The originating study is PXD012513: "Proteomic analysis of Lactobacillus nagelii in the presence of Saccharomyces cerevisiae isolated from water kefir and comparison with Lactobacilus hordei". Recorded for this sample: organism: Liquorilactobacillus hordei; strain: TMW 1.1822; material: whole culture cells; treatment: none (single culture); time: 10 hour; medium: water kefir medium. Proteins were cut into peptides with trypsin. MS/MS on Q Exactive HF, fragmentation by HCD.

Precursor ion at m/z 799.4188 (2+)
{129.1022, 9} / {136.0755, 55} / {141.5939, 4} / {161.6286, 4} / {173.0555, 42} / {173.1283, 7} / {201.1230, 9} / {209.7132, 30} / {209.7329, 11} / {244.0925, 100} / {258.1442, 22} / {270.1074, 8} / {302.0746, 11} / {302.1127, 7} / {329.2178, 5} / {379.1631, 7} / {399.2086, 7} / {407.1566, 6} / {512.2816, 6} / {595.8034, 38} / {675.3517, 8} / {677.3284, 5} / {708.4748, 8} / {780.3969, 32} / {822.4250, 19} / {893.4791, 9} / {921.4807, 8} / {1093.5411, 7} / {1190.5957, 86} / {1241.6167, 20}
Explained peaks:
y(6): 780.3969
y(7): 893.4791
y(10): 1241.6167
b(2): 201.1230
b(3): 258.1442
a(2): 173.1283
Suggested sequence: SIGVSNFLPEHLER [highly likely]
Calculated mass: 1596.8260 Da; Error: -1.9 ppm; Explained intensity: 17%; Bonds covered: 5 of 13; Observed mass: 1596.823 Da; Order not shown by the fragments: S1-I2, S5-F7, P9-R14